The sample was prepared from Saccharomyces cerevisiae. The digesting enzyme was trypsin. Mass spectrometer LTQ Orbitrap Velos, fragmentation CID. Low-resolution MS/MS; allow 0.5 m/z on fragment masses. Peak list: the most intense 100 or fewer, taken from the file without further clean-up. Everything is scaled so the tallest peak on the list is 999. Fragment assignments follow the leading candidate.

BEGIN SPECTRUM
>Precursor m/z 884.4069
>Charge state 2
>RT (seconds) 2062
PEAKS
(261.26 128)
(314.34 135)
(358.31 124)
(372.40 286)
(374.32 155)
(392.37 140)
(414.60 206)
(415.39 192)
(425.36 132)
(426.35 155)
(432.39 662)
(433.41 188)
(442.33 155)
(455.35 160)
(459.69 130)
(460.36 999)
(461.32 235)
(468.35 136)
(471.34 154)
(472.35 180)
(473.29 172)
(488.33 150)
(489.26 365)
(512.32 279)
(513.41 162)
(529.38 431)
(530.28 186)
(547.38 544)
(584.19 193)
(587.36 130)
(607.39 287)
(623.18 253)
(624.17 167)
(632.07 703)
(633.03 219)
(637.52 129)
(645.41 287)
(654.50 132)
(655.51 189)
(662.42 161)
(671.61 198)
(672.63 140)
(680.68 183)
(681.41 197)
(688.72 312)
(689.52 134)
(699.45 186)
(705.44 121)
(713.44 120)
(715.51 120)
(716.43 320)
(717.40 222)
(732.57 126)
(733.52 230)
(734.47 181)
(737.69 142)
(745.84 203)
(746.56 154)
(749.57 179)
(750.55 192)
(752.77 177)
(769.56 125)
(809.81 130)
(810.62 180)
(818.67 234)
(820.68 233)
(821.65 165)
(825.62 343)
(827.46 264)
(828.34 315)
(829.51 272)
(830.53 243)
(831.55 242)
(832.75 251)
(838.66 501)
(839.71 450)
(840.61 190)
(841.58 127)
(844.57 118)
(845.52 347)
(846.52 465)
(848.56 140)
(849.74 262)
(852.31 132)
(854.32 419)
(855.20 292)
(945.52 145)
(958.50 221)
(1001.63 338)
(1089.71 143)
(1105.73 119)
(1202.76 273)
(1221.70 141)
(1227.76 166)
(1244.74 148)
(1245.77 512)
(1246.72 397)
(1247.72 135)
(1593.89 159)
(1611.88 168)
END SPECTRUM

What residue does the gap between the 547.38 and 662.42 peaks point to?
For a gap of 115.04, the match is aspartate (D), with residue mass 115.03.

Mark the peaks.
- 432.39: y3+
- 433.41: y3+ M+1
- 488.33: b4-H2O+
- 489.26: b4-NH3+
- 547.38: y4+
- 632.07: y10++
- 662.42: y5+
- 688.72: y11++
- 745.84: y12++
- 827.46: y13++
- 1221.70: b10+
- 1593.89: b13+

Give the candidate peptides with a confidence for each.
NYNNPFLNEDDTRR (near certain)

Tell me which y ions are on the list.
y3, y4, y5, y10, y11, y12 and y13.

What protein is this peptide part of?
Uncharacterized protein YHR097C (YHR097C, P38809), residues 40 to 53.